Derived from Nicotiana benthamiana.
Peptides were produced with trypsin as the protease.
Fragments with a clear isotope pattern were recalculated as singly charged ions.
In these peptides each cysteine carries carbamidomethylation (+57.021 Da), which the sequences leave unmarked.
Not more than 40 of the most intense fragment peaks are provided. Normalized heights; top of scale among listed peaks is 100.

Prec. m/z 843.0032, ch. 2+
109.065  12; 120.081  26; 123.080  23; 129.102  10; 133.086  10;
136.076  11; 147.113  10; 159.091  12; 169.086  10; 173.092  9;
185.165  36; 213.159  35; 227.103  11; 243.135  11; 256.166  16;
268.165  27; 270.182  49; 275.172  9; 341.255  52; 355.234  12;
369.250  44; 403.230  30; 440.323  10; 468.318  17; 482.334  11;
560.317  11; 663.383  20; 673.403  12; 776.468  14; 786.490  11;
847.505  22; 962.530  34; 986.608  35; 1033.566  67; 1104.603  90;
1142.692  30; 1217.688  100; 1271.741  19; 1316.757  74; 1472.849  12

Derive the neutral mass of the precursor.
Subtract 1.00728 from the m/z and multiply the result by 2: 1683.992 Da.

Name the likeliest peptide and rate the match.
LVGVVLAADALFIGAQK 0.99

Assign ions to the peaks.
{"y(1) +K": 147.113, "y(2) +Q": 275.172, "y(4) +GA": 403.230, "y(6) +FI": 663.383, "y(7) +L": 776.468, "y(8) +A": 847.505, "y(9) +D": 962.530, "y(10) +A": 1033.566, "y(11) +A": 1104.603, "y(12) +L": 1217.688, "y(13) +V": 1316.757, "y(15) +GV": 1472.849, "b(2) +LV": 213.159, "b(3) +G": 270.182, "b(4) +V": 369.250, "b(5) +V": 468.318, "y(1)-18": 129.102, "a(2)": 185.165, "a(4)": 341.255, "a(5)": 440.323, "internal-VGV": 256.166, "internal-VGVV": 355.234, "imm(F)": 120.081}

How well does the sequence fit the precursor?
We calculate m/z 843.0034, so the error is -0.3 ppm.

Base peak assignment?
The signal at m/z 1217.688 is annotated y(12): the last 12 residues (LAADALFIGAQK), charge 1+.

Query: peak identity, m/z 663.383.
m/z: 663.383 | Ion: y(6) | Description: the last 6 residues (FIGAQK), charge 1+

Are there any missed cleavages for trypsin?
There are none.